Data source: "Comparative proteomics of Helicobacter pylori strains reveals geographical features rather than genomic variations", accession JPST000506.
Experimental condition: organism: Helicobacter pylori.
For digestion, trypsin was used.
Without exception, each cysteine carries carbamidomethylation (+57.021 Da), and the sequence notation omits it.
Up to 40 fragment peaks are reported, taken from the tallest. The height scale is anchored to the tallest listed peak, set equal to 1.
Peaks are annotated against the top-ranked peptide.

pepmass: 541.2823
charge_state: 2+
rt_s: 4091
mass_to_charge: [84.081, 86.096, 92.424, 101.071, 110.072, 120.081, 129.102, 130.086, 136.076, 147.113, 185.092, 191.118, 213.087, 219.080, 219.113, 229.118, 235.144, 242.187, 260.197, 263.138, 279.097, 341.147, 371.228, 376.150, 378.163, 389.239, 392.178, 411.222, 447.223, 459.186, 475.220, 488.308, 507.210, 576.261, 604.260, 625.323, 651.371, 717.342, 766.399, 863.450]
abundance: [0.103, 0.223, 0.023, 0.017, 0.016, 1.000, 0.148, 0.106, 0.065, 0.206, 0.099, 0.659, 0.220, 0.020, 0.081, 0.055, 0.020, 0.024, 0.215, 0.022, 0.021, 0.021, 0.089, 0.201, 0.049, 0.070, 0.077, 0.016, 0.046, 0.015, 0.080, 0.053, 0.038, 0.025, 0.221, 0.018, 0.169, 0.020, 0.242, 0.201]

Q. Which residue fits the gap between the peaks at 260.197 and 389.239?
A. It works out to 129.042, which fits glutamate (E) (residue mass 129.043).

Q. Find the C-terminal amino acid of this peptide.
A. K, lysine.

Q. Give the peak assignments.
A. 147.113 is y1 | 260.197 is y2 | 389.239 is y3 | 488.308 is y4 | 651.371 is y5 | 766.399 is y6 | 863.450 is y7 | 219.113 is b2 | 129.102 is y1-H2O | 130.086 is y1-NH3 | 242.187 is y2-H2O | 371.228 is y3-H2O | 191.118 is a2 | 185.092 is int PD-CO | 213.087 is int PD | 229.118 is int VE | 235.144 is int YV-CO | 263.138 is int YV | 279.097 is int DY | 376.150 is int PDY | 378.163 is int DYV | 392.178 is int YVE | 475.220 is int PDYV | 507.210 is int DYVE | 604.260 is int PDYVE | 717.342 is int PDYVEI | 84.081 is imm(K-NH3) | 86.096 is imm(L/I) | 120.081 is imm(F) | 136.076 is imm(Y)

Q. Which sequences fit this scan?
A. AFPDYVEIK
How sure: confident, 99%
Competing matches: none

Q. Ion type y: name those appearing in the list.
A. y1, y2, y3, y4, y5, y6 and y7.

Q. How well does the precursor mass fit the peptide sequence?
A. The expected m/z is 541.2819, making the error +0.8 ppm.